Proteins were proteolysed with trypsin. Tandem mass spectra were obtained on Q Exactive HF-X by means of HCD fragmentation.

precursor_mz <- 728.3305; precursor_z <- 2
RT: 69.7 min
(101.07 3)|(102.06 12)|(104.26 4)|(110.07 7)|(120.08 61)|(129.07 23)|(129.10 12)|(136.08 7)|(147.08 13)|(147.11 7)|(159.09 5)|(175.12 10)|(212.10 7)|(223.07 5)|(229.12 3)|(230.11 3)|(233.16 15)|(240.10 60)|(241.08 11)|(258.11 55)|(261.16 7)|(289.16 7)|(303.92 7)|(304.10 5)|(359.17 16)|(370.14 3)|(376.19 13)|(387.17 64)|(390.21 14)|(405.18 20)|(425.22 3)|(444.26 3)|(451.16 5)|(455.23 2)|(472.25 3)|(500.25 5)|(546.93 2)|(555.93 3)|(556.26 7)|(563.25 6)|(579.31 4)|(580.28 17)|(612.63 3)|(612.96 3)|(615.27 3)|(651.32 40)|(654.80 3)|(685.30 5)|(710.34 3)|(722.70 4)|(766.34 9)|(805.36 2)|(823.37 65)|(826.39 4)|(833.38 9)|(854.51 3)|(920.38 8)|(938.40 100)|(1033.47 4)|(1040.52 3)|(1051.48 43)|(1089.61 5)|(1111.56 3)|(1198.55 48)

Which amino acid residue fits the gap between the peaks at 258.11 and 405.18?
A residue mass of 147.07, that of phenylalanine (F), matches the observed gap of 147.07.

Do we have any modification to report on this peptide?
Yes, record oxidation to kynurenine on W9.

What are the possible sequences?
1. EQFLDGDAW(+3.99)TNR | 0.90

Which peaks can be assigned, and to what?
mz,ion
175.12,y1
289.16,y2
390.21,y3
580.28,y4
651.32,y5
823.37,y7
938.40,y8
1051.48,y9
1198.55,y10
258.11,b2
405.18,b3
563.25,y4-NH3
805.36,y7-H2O
920.38,y8-H2O
1033.47,y9-H2O
654.80,y11-H2O²⁺
240.10,b2-H2O
241.08,b2-NH3
387.17,b3-H2O
500.25,b4-H2O
615.27,b5-H2O
102.06,a1
230.11,a2
229.12,int. LD
233.16,int. FL-CO
261.16,int. FL
376.19,int. FLD
101.07,Q immonium
120.08,F immonium
159.09,W immonium